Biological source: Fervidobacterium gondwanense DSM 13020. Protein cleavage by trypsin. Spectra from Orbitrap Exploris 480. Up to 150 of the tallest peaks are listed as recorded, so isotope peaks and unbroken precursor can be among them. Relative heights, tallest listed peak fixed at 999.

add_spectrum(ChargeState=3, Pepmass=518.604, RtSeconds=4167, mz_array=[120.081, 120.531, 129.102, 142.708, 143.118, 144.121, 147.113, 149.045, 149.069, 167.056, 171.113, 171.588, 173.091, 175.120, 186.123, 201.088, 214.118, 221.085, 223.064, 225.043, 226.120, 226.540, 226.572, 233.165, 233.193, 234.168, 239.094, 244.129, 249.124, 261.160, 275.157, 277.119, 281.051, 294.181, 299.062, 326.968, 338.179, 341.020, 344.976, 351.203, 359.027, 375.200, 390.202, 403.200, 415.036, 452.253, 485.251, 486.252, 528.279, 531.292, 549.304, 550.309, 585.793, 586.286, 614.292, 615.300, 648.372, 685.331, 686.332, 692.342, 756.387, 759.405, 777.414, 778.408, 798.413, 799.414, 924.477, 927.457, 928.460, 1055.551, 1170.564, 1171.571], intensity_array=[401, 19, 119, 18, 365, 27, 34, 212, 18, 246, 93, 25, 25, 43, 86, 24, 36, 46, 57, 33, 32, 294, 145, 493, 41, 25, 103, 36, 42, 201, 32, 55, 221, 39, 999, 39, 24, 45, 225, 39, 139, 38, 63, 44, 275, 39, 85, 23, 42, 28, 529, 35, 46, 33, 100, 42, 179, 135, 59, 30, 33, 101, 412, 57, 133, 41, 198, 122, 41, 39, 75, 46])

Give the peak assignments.
y1: 175.120
y2: 338.179
y3: 485.251
y4: 614.292
y5: 685.331
y6: 798.413
y7: 927.457
y8: 1055.551
y8(2+): 528.279
y9(2+): 585.793
y11(2+): 692.342
b2: 171.113
b7: 756.387
a2: 143.118
internal-DKEL: 486.252
F immonium: 120.081
a2 iso1: 144.121
y4 iso1: 615.300
y5 iso1: 686.332
y6 iso1: 799.414
y7 iso1: 928.460

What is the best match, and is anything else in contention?
1. GLNVDKELAEFYR - firm
Further peaks fit a co-eluting peptide: LFEVPTGFK (2+), giving y1 147.113, b2 261.160, y2 294.181, y3 351.203, b3 390.202, y4 452.253, y5 549.304, y6 648.372, y7 777.414, y8 924.477